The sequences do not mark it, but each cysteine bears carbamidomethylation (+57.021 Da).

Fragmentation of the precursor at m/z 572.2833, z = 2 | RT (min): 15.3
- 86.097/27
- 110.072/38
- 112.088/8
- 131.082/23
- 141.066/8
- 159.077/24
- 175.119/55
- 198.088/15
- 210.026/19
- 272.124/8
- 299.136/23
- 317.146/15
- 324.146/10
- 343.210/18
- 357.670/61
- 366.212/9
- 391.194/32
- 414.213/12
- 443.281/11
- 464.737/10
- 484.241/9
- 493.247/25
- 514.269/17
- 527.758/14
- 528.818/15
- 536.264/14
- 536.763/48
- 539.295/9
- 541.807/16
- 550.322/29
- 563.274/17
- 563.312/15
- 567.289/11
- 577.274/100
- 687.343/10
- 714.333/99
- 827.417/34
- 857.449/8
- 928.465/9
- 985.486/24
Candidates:
1) ASGTLHWSER - almost certain
PTMs: none
Chemical formula: C49H74N16O16
Monoisotopic mass: 1142.5469 Da
Share of listed intensity explained: 80%
Bonds covered: 8 of 9
Measured neutral mass: 1142.552 Da
Marked peaks:
- 86.097/27 [L/I immonium]
- 110.072/38 [H immonium]
- 112.088/8 [R-17 immonium]
- 131.082/23 [a2]
- 141.066/8 [b2-18]
- 159.077/24 [b2]
- 175.119/55 [y1]
- 198.088/15 [b3-18]
- 210.026/19 [?]
- 272.124/8 [?]
- 299.136/23 [b4-18]
- 317.146/15 [b4]
- 324.146/10 [int HW]
- 343.210/18 [?]
- 357.670/61 [y5(2+)]
- 366.212/9 [?]
- 391.194/32 [y3]
- 414.213/12 [y6(2+)]
- 443.281/11 [?]
- 464.737/10 [y7(2+)]
- 484.241/9 [y8-18(2+)]
- 493.247/25 [y8(2+)]
- 514.269/17 [?]
- 527.758/14 [y9-18(2+)]
- 528.818/15 [?]
- 536.264/14 [?]
- 536.763/48 [y9(2+)]
- 539.295/9 [a6]
- 541.807/16 [?]
- 550.322/29 [?]
- 563.274/17 [p-18(2+)]
- 563.312/15 [?]
- 567.289/11 [b6]
- 577.274/100 [y4]
- 687.343/10 [?]
- 714.333/99 [y5]
- 827.417/34 [y6]
- 857.449/8 [?]
- 928.465/9 [y7]
- 985.486/24 [y8]

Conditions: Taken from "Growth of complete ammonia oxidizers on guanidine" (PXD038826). The origin of the sample is Candidatus Nitrospira inopinata. Proteomics of the comammox bacterium Nitrospira inopinata grown on guanidine or ammonium as sole substrate. The design compares protein expression between the two substrate treatments, with replicate cultures. The digesting enzyme was trypsin. MS/MS on Q Exactive HF, fragmentation by HCD.